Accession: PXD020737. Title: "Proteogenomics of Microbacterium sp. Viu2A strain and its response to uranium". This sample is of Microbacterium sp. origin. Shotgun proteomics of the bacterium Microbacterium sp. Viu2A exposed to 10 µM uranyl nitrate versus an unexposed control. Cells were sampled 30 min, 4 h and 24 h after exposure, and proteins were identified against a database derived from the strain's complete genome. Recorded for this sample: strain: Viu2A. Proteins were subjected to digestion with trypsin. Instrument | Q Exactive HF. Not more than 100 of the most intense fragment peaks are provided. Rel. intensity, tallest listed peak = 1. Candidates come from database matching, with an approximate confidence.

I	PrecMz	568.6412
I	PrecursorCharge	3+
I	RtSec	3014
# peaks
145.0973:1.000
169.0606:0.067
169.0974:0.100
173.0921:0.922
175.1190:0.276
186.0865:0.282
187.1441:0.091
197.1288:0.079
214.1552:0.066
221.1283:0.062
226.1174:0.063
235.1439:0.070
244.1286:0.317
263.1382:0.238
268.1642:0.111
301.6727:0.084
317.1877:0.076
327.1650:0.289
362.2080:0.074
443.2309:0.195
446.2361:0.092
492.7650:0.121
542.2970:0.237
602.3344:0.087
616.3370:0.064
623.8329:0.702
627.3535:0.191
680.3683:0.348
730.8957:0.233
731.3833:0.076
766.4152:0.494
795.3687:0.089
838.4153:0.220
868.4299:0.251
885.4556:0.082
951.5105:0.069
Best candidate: TAATLYVVPADREAAR
Posterior probability: 0.99
Mods: none
Formula: C74H122N22O24
Fragment annotation: 145.10 -> a2 | 169.10 -> internal-PA | 173.09 -> b2 | 175.12 -> y1 | 197.13 -> internal-VP | 226.12 -> b3-18 | 235.14 -> internal-YV-28 | 244.13 -> b3 | 263.14 -> internal-YV | 268.16 -> internal-VPA | 301.67 -> y5^2 | 327.17 -> b4-18 | 362.21 -> internal-YVV | 443.23 -> y8^2 | 446.24 -> y4 | 492.77 -> y9^2 | 542.30 -> y10^2 | 602.33 -> y5 | 623.83 -> y11^2 | 680.37 -> y12^2 | 730.90 -> y13^2 | 766.42 -> y14^2 | 868.43 -> y8-17 | 885.46 -> y8